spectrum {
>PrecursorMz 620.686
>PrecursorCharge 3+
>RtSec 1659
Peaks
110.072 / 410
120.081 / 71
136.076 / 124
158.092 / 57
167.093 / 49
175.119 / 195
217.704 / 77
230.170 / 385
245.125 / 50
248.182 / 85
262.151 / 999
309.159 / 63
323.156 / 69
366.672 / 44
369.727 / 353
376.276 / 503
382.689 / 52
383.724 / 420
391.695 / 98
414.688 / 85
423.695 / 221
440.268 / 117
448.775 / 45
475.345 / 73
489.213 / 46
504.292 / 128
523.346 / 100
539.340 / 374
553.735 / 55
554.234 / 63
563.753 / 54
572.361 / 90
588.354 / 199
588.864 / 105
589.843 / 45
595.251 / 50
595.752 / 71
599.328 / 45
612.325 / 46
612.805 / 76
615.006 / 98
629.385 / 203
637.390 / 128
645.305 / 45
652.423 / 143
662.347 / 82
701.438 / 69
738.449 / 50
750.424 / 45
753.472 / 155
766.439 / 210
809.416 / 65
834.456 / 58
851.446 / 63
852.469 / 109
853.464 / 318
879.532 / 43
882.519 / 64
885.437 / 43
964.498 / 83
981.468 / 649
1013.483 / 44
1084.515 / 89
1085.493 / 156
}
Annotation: 110.07 = imm. H, 120.08 = imm. F, 230.17 = tag ion, 376.28 = y1, 383.72 = b5 2+, 440.27 = b6 2+, 504.29 = b7 2+, 523.35 = y2, 572.36 = b3, 612.33 = b9 2+, 615.01 = precursor-NH3 3+, 629.39 = b4, 637.39 = y3, 738.45 = a5, 766.44 = b5, 853.46 = y5, 879.53 = b6, 964.50 = y6-NH3
Interpretation: (+229.16)-TIQGHLQSENFK(+229.16)
Conf.: very strong, 98%
Chemical formula: C77[13C]8H136N20[15N]2O24; Theoretical neutral mass: 1859.0307 Da; Neutral mass: 1859.036 Da; Residues the ladder does not order: T1-Q3, S8-E9

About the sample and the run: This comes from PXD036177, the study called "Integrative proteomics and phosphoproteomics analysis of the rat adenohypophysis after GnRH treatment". This one is from Rattus norvegicus. Experimental condition: material: adenohypophysis; multiplexed conditions: negative control and GnRH (gonadorelin) treated. Digestion: trypsin. The measurements used Q Exactive HF as the mass spectrometer and HCD for fragmentation.